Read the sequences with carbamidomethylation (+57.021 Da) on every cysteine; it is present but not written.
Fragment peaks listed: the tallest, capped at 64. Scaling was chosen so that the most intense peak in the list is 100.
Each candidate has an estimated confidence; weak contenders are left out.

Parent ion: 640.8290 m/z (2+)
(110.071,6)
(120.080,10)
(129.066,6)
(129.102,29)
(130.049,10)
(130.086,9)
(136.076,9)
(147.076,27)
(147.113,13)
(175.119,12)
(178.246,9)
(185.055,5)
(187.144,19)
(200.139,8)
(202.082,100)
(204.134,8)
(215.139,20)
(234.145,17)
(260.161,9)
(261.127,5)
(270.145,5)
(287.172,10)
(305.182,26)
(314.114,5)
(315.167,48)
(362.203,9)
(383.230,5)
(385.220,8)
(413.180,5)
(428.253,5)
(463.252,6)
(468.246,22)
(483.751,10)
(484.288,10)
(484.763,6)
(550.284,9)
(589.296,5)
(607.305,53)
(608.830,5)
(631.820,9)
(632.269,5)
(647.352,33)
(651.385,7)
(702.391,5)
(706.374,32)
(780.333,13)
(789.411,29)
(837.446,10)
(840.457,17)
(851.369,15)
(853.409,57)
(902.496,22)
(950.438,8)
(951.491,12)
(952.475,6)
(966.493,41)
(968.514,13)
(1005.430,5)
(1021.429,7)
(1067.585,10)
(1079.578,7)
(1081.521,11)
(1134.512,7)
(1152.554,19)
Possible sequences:
  SNIIM[+15.9949]VGSTGTGK - 0.99
Chemical formula: C52H93N15O20S; Precursor error: -0.6 ppm; Matched intensity: 56%; Backbone bonds with an ion: 11 of 12; Protein's organism: Prevotella intermedia; Residues whose order the peaks leave open: S1-N2
Fragment ions:
(110.071,6) <unknown>
(120.080,10) <unknown>
(129.066,6) <unknown>
(129.102,29) <y1-H2O>
(130.049,10) <unknown>
(130.086,9) <y1-NH3>
(136.076,9) <unknown>
(147.076,27) <unknown>
(147.113,13) <y1>
(175.119,12) <unknown>
(178.246,9) <unknown>
(185.055,5) <b2-NH3>
(187.144,19) <unknown>
(200.139,8) <unknown>
(202.082,100) <b2>
(204.134,8) <y2>
(215.139,20) <unknown>
(234.145,17) <unknown>
(260.161,9) <unknown>
(261.127,5) <int(IM[+15.9949])>
(270.145,5) <unknown>
(287.172,10) <a3>
(305.182,26) <y3>
(314.114,5) <unknown>
(315.167,48) <b3>
(362.203,9) <y4>
(383.230,5) <unknown>
(385.220,8) <unknown>
(413.180,5) <unknown>
(428.253,5) <b4>
(463.252,6) <y5>
(468.246,22) <unknown>
(483.751,10) <y10^2>
(484.288,10) <unknown>
(484.763,6) <unknown>
(550.284,9) <y6>
(589.296,5) <y7-H2O>
(607.305,53) <y7>
(608.830,5) <prec-CH4SO^2>
(631.820,9) <prec-H2O^2>
(632.269,5) <unknown>
(647.352,33) <unknown>
(651.385,7) <unknown>
(702.391,5) <unknown>
(706.374,32) <y8>
(780.333,13) <unknown>
(789.411,29) <y9-CH4SO>
(837.446,10) <unknown>
(840.457,17) <unknown>
(851.369,15) <unknown>
(853.409,57) <y9>
(902.496,22) <y10-CH4SO>
(950.438,8) <unknown>
(951.491,12) <unknown>
(952.475,6) <unknown>
(966.493,41) <y10>
(968.514,13) <unknown>
(1005.430,5) <unknown>
(1021.429,7) <unknown>
(1067.585,10) <unknown>
(1079.578,7) <y11>
(1081.521,11) <unknown>
(1134.512,7) <unknown>
(1152.554,19) <unknown>

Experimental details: In terms of species, the sample is from Prevotella intermedia ATCC 25611 = DSM 20706. Sample conditions: strain: ATCC 25611. Peptides were produced with trypsin as the protease. The experiment used Orbitrap Fusion Lumos as its mass spectrometer.